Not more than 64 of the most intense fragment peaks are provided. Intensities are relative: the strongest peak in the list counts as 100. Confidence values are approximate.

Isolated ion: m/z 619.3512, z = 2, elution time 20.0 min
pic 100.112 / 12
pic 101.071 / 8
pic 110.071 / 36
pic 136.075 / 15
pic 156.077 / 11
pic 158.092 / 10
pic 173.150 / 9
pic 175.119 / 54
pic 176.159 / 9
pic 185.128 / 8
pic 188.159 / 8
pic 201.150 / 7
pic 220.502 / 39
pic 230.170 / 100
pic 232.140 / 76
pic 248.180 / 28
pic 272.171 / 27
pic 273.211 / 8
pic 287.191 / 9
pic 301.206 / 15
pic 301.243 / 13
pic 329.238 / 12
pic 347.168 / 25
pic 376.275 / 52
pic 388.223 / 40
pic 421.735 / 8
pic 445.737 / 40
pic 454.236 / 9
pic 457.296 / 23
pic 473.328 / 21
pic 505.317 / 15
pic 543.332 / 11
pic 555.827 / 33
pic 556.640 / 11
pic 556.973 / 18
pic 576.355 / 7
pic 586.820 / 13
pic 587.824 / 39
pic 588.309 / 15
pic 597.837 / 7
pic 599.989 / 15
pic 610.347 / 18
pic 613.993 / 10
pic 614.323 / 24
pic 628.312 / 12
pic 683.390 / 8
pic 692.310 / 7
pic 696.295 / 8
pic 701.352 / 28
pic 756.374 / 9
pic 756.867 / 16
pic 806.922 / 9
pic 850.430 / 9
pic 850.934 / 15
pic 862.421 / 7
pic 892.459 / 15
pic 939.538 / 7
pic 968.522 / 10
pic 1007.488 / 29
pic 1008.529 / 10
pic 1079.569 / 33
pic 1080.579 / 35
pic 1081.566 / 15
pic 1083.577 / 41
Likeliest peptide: (+229.16)-GSGTGSWK(+229.16) (prob. 90%)
Modified residues: a TMT 6/10/11-plex tag on the N-terminus and a TMT 6/10/11-plex tag on K8 | Elemental formula: C49[13C]8H90N12[15N]2O16 | Precursor error: +0.8 ppm | Backbone bonds with an ion: 2 of 7 | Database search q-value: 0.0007 | Precursor neutral mass: 1236.688 Da
Interpreted peaks: 230.170 tag ion, 287.191 b(1), 376.275 y(1), 610.347 precursor-18^2, 862.421 b(7)

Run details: The sample was taken from Oceanidesulfovibrio marinus. The protease used was trypsin. Instrument = Q Exactive Plus; fragmentation = HCD.